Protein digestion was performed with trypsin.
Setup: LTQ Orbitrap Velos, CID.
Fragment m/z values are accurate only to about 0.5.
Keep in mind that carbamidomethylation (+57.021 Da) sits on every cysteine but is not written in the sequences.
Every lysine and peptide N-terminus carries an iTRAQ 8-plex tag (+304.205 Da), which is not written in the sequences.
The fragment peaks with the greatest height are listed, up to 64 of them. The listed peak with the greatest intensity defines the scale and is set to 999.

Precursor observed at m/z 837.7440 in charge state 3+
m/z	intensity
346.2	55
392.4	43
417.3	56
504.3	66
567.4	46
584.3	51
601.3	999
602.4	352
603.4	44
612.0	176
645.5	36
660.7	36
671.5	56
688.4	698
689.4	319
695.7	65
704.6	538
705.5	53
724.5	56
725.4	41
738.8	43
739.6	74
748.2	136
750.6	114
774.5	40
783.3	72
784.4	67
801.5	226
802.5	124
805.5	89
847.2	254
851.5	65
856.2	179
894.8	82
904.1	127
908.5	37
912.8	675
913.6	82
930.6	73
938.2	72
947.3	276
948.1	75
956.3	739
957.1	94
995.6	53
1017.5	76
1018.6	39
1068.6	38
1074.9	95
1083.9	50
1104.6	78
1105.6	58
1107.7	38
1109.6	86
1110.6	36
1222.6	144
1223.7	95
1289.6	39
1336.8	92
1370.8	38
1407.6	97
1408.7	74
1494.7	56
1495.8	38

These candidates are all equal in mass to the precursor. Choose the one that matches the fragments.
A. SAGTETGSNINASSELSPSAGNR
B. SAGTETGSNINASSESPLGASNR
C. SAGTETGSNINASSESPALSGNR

Answer A: SAGTETGSNINASSELSPSAGNR. b and y ions that find a matching peak: 21 for A, 18 for B and 18 for C.

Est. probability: 99%
Peak identities: 601.3 is y6, 956.3 is b17^2, 688.4 is y7, 912.8 is b16^2, 704.6 is b12^2, 602.4 is y6 isotope, 689.4 is y7 isotope, 847.2 is b15-H2O^2, 801.5 is y8, 856.2 is b15^2, 612.0 is b10^2, 1222.6 is b10, 748.2 is b13^2, 750.6 is y15-NH3^2 or b5, 1223.7 is b10 isotope, 1336.8 is b11, 1109.6 is b9, 1104.6 is y11, 1017.5 is y10, 930.6 is y9, 504.3 is y5, 851.5 is b6, 1105.6 is y11 isotope, 417.3 is y4, 1494.7 is b13, 346.2 is y3, 995.6 is b8, 584.3 is y6-NH3, 392.4 is b1, 1289.6 is y13, 1018.6 is y10 isotope, 1495.8 is b13 isotope, 908.5 is b7, 1110.6 is b9 isotope, 645.5 is y13^2